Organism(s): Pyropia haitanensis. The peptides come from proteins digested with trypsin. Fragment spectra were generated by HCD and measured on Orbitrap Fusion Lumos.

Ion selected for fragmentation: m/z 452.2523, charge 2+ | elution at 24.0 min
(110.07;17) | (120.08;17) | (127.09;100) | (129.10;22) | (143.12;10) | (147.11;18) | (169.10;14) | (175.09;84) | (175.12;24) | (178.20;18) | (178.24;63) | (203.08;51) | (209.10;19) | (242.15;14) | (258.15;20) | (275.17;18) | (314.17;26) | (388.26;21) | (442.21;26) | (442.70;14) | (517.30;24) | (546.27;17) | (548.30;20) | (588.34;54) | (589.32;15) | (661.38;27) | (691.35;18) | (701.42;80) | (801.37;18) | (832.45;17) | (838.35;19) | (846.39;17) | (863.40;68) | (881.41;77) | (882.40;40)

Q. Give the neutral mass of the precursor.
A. 902.490 Da, found by subtracting 1.00728 from the m/z and multiplying the difference by 2.

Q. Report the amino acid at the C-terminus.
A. Residue: lysine (K).

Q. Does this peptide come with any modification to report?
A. Negative.

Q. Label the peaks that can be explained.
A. 147.11 y1 +K, 275.17 y2 +Q, 388.26 y3 +L, 517.30 y4 +E, 588.34 y5 +A, 701.42 y6 +L, 832.45 y7 +M, 203.08 b2 +AM, 129.10 y1-H2O, 258.15 y2-NH3, 175.09 a2, 314.17 internal LAE

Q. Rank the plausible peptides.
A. AMLAELQK, confident

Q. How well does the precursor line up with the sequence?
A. Expected m/z 452.2520; deviation +0.6 ppm.

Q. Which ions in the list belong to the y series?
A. y1, y2, y3, y4, y5, y6 and y7.

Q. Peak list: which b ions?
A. b2.